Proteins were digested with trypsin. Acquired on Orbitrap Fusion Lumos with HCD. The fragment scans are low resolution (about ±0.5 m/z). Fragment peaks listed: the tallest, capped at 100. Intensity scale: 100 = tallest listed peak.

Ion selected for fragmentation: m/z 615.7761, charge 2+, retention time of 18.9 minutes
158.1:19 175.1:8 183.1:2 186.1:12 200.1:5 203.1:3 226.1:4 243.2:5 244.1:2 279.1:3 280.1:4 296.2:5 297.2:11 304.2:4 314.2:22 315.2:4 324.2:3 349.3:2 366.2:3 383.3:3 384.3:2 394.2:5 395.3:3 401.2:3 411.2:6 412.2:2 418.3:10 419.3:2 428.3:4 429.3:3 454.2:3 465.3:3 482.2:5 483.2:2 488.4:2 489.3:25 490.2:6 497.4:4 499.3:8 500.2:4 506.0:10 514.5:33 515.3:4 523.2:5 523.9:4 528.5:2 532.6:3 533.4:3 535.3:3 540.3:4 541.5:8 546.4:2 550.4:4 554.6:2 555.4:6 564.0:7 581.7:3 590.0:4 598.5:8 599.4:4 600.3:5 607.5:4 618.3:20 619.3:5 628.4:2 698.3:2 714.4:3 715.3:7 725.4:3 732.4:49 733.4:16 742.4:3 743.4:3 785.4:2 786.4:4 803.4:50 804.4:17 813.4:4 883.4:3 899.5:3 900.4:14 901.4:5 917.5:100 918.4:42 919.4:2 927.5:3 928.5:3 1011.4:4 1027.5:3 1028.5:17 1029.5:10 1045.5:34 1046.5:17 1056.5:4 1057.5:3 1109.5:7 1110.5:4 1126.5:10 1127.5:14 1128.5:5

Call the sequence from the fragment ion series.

A precursor at m/z 615.7761 with charge 2+ means a neutral mass of 1229.538 Da.

y series, C-terminal end first, starting from the mass of water plus a proton (19.018):
y1 175.1: +156.1 = R
y2 304.2: +129.1 = E
y3 418.3: +114.1 = N
y4 489.3: +71.0 = A
y5 618.3: +129.0 = E
y6 732.4: +114.1 = N
y7 803.4: +71.0 = A
y8 917.5: +114.1 = N
y9 1045.5: +128.0 = K/Q
What is left from the last y ion to MH+: 185.0 = perhaps A + N, or G + K/Q (order unknown)

b ions: N-terminus first, starting mass one proton (1.007):
b2 186.1: +185.1 = perhaps A + N, or G + K/Q (order unknown)
b3 314.2: +128.1 = K/Q
b4 428.3: +114.1 = N
b5 499.3: +71.0 = A
b7 742.4: +243.1 = perhaps D + K/Q, or E + N, or G + W, or R + S (order unknown)
b8 813.4: +71.0 = A
b9 927.5: +114.1 = N
b10 1056.5: +129.0 = E
Mass difference, last b ion to MH+ minus H2O: 156.0 = R

These singly charged ions give only part of the sequence: [185.1](K/Q)NANEANER.

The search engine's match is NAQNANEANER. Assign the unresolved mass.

Gap 185.1 -> NA (185.080)
Total: 1229.538 Da calculated, 1229.538 Da from the precursor.

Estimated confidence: 99%
Assigned peaks:
917.5  y8
803.4  y7
732.4  y6
918.4  y8 isotope
1045.5  y9
514.5  y9-H2O++
489.3  y4
314.2  b3
618.3  y5
158.1  a2 or y1-NH3
1028.5  y9-NH3 or a10
1046.5  y9 isotope
804.4  y7 isotope
733.4  y6 isotope
900.4  y8-NH3
186.1  b2
297.2  b3-NH3
418.3  y3
175.1  y1
499.3  b5
715.3  y6-NH3
490.2  y4 isotope
411.2  b4-NH3
600.3  y5-H2O
901.4  y8-NH3 isotope
296.2  b3-H2O
482.2  b5-NH3
619.3  y5 isotope
428.3  b4
304.2  y2
786.4  y7-NH3
1056.5  b10
813.4  b8
500.2  b5 isotope
742.4  b7
401.2  y3-NH3
1027.5  y9-H2O
725.4  b7-NH3
1057.5  b10 isotope
927.5  b9
419.3  y3 isotope